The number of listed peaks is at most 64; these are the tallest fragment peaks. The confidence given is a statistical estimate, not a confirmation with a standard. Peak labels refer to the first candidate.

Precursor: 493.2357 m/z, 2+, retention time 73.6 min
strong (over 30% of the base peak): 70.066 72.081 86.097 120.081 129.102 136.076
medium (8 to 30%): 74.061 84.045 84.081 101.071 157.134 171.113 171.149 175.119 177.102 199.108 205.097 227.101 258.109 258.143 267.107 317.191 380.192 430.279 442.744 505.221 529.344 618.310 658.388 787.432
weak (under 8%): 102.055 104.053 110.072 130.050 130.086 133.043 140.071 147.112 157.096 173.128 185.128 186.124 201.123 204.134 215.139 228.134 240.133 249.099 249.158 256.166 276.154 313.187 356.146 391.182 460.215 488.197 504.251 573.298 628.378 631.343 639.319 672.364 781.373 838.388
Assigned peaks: 147.11 -> y1 +K | 276.15 -> y2 +E | 391.18 -> y3 +D | 505.22 -> y4 +N | 618.31 -> y5 +I | 781.37 -> y6 +Y | 838.39 -> y7 +G | 205.10 -> b2 +FG | 129.10 -> y1-18 | 130.09 -> y1-17 | 258.14 -> y2-18 | 488.20 -> y4-17 | 177.10 -> a2 | 84.05 -> imm(E-18) | 84.08 -> imm(K-17) | 86.10 -> imm(L/I) | 102.06 -> imm(E) | 120.08 -> imm(F) | 136.08 -> imm(Y)
Peptide call: FGYINDEK (prob. 0.99)
Chemical formula: C45H64N10O15; Calculated monoisotopic mass: 984.4553 Da; Precursor mass error: +1.6 ppm; Matched intensity: 46%; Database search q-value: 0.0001; Stretches of unproven order: none

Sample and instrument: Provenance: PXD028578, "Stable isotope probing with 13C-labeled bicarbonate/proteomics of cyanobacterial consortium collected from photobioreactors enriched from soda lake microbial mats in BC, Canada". Cell pellets lysed in SDT buffer with bead beating and heating; FASP tryptic digestion; nanoLC on 50 cm PepMap C18 column, 260 min gradient, Q Exactive Plus Orbitrap; 13C/12C of peptides by Calis-p. Experimental condition: organism: cyanobacterial consortium (Candidatus Phormidium alkaliphilum with heterotrophic bacteria); material: cell pellet; treatment: 13C-bicarbonate (2% 13C); setting: stirred photobioreactor, 16:8 h light:dark. enzyme=trypsin. MS2 fragmentation method: HCD.